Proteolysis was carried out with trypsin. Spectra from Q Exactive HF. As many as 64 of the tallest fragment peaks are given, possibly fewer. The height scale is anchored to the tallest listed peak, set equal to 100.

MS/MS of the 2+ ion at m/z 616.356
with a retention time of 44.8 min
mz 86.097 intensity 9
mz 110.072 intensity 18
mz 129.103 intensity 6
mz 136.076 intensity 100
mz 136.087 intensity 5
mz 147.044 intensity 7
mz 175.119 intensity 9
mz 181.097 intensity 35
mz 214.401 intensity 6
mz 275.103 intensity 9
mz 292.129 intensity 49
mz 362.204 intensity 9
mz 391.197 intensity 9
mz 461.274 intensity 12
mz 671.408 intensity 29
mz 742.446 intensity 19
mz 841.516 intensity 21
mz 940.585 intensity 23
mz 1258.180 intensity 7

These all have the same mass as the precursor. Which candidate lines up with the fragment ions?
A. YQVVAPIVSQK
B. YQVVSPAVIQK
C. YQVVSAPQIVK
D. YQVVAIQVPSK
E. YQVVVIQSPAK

The answer is A. Matched b and y ions by option: 8 for A, 5 for B, 5 for C, 6 for D and 5 for E.

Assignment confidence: 99%
Peak identities: imm(L/I) = 86.097; y1-H2O = 129.103; imm(Y) = 136.076; b2-NH3 = 275.103; b2 = 292.129; y3 = 362.204; b3 = 391.197; y4 = 461.274; y6 = 671.408; y7 = 742.446; y8 = 841.516; y9 = 940.585